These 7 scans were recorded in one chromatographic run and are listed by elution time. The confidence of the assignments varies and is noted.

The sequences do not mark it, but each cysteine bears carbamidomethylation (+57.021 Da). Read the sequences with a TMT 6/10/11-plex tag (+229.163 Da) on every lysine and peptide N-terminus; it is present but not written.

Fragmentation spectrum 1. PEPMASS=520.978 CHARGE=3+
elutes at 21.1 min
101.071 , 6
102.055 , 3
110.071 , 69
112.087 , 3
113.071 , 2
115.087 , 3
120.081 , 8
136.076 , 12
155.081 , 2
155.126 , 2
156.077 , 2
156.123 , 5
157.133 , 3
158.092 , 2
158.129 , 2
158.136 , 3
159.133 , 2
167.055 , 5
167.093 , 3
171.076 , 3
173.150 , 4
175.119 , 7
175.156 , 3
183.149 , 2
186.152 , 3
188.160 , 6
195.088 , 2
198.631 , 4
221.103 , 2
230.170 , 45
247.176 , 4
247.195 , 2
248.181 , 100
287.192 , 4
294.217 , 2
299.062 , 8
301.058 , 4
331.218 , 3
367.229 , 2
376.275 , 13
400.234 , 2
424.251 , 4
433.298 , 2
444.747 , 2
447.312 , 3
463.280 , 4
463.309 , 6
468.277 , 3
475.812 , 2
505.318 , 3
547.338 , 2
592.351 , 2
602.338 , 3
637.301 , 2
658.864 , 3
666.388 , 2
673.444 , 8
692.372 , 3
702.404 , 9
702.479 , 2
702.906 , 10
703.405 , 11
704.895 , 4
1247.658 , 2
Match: THTYRPLSK (60%)
Interpreted peaks: [(110.071, "imm(H)"), (230.170, "tag ion"), (376.275, "y1"), (136.076, "imm(Y)"), (673.444, "y4"), (463.309, "y2"), (112.087, "imm(R-NH3)"), (331.218, "b1"), (468.277, "b2"), (444.747, "b5 2+")]

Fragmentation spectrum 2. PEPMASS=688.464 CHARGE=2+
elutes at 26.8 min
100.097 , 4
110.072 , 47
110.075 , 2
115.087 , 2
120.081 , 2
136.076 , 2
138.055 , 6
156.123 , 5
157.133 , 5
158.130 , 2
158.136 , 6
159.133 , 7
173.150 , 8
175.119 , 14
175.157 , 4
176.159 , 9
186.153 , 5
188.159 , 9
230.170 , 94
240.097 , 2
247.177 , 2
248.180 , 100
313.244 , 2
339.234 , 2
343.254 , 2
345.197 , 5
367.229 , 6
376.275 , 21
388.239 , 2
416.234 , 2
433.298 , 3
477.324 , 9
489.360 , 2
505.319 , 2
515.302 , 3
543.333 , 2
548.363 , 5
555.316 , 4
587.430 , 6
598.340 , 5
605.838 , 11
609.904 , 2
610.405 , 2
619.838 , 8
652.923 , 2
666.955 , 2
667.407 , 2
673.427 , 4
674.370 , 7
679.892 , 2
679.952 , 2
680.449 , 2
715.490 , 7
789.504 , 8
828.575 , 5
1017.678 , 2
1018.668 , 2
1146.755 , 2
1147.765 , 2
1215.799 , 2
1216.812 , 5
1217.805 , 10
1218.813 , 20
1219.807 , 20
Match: no confident match

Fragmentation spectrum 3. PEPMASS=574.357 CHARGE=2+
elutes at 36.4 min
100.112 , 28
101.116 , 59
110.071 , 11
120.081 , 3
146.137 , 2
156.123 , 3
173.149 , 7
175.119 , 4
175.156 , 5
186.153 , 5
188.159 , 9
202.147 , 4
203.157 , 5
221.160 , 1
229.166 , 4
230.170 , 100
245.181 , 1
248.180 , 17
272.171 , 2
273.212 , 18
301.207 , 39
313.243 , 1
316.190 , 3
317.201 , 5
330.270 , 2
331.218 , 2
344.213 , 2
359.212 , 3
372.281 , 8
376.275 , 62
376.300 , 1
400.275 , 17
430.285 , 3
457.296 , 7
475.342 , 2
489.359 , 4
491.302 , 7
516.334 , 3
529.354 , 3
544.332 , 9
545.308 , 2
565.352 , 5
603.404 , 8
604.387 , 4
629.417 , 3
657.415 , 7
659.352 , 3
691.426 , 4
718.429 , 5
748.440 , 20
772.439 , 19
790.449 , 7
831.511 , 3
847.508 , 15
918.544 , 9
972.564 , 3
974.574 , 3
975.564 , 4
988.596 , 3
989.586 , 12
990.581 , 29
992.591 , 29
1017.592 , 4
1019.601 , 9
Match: AVGSLDK (85%)
From protein: Actin-related protein 2/3 complex subunit 5 (LOC100702953, A0A669EZ76) | Protein's organism: Oreochromis niloticus | Stretches of unproven order: none
Interpreted peaks: [(230.170, "tag ion"), (376.275, "y1"), (301.207, "b1"), (748.440, "y5"), (772.439, "b6"), (273.212, "a1"), (400.275, "b2"), (847.508, "y6"), (544.332, "b4"), (372.281, "a2"), (491.302, "y2"), (457.296, "b3"), (657.415, "b5"), (565.352, "prec-H2O 2+"), (604.387, "y3"), (629.417, "a5"), (516.334, "a4")]

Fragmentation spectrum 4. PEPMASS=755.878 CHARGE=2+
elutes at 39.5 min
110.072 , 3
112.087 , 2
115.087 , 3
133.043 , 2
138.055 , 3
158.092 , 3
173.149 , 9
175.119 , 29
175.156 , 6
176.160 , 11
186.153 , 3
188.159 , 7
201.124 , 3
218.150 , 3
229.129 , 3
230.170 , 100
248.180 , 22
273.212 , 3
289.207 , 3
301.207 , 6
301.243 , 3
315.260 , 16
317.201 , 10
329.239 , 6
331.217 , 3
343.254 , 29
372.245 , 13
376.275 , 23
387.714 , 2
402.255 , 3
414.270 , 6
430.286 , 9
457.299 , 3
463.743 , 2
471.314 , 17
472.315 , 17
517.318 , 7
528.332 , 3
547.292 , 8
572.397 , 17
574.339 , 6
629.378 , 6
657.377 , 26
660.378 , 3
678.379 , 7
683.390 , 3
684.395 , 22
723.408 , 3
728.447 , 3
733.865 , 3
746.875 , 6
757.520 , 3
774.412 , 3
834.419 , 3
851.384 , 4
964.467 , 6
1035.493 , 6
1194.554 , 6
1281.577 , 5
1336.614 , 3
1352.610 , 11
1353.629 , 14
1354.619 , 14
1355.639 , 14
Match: STELGGCTVMAR (85%)
From protein: Lectin, mannose-binding 2-like b (LOC100692306, I3K1Q9) | Protein's organism: Oreochromis niloticus | Stretches of unproven order: T2-E3, C7-T8, V9-A11
Interpreted peaks: [(230.170, "tag ion"), (175.119, "y1"), (317.201, "b1"), (547.292, "b3"), (964.467, "y9"), (1035.493, "b8"), (1194.554, "y11"), (746.875, "prec-H2O 2+"), (851.384, "y8"), (229.129, "y2-NH3"), (158.092, "y1-NH3"), (660.378, "b4"), (289.207, "a1"), (774.412, "b6"), (133.043, "imm(C(cam))"), (112.087, "imm(R-NH3)")]

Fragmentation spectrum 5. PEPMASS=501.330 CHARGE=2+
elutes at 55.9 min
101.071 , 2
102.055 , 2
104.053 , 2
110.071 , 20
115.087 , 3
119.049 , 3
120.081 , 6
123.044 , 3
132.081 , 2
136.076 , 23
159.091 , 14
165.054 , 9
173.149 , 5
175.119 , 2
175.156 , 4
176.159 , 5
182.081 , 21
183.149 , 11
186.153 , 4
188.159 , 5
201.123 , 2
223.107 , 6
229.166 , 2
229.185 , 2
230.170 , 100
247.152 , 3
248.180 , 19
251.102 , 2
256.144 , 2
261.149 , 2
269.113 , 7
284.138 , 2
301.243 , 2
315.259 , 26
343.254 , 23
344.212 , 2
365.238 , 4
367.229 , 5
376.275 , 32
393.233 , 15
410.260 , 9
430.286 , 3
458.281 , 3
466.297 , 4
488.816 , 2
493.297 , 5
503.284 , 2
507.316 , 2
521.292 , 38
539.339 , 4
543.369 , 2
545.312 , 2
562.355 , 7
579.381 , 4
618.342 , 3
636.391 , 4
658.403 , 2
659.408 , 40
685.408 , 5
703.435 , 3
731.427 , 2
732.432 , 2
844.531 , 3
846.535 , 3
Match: none found

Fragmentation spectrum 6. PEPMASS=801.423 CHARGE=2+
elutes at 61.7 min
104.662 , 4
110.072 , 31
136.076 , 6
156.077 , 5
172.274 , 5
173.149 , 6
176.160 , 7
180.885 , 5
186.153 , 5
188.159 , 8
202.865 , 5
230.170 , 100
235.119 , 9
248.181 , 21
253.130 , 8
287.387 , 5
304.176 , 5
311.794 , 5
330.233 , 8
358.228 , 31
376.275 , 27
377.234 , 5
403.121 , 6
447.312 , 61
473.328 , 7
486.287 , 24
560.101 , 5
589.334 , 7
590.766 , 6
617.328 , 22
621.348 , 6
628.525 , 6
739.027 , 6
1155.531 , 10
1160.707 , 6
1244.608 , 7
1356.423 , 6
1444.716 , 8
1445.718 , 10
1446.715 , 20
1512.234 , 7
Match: QQMFEFDAK (65%)
Interpreted peaks: [(230.170, "tag ion"), (447.312, "y2"), (358.228, "b1"), (376.275, "y1"), (486.287, "b2"), (617.328, "b3"), (1155.531, "b7"), (330.233, "a1"), (1244.608, "y8"), (589.334, "a3")]

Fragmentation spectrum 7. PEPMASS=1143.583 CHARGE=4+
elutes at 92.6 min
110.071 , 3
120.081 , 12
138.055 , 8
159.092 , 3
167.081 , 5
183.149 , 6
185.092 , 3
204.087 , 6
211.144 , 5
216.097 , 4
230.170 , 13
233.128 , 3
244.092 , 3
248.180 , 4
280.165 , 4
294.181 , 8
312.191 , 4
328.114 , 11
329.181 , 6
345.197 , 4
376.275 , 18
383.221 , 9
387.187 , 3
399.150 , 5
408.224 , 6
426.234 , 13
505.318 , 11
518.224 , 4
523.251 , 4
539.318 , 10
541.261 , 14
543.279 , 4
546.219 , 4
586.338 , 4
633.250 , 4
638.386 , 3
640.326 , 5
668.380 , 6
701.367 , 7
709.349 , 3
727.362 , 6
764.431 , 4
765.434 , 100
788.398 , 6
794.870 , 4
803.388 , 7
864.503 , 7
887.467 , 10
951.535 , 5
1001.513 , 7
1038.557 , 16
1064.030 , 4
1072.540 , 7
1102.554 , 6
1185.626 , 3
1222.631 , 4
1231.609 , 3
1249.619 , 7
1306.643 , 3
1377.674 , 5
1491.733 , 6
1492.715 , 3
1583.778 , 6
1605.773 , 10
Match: unidentified

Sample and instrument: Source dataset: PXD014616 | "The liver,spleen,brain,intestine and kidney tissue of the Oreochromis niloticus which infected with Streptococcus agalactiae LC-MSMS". Species: Oreochromis niloticus niloticus. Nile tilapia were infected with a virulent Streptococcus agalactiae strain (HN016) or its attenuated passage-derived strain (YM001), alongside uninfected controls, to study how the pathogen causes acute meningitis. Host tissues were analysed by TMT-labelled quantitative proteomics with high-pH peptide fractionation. Recorded for this sample: fraction: 10. Cleaved with trypsin. Spectra from Q Exactive, fragmentation method HCD.